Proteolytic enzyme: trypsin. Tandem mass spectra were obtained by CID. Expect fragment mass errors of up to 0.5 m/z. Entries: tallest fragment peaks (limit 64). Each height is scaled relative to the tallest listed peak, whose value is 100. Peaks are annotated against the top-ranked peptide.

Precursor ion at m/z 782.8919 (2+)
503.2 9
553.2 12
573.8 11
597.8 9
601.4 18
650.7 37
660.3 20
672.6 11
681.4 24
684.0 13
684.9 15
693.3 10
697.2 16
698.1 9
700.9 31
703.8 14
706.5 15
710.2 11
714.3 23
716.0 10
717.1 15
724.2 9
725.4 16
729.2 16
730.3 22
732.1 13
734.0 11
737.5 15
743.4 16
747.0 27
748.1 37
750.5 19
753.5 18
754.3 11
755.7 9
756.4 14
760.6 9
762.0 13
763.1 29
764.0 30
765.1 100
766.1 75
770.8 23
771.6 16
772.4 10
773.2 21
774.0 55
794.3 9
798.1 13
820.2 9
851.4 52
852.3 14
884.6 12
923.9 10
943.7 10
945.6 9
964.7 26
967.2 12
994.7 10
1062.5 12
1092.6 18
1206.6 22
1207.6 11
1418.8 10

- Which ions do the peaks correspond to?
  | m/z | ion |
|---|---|
| 553.2 | y4 |
| 681.4 | y5 +Q |
| 794.3 | y6 +L |
| 851.4 | y7 +G |
| 964.7 | y8 +L |
| 1092.6 | y9 +Q |
| 1206.6 | y10 +N |
| 601.4 | b5 |
| 714.3 | b6 +L |
| 884.6 | b8 +GL |
| 1418.8 | b12 |
| 774.0 | p-18(2+) |
| 852.3 | y7 M+1 |
| 1207.6 | y10 M+1 |

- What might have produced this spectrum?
  NMLNQLGLQNYEK (secure)

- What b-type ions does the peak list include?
  b5, b6, b8 and b12.

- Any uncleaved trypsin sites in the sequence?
  No.

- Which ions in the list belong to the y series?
  y4, y5, y6, y7, y8, y9 and y10.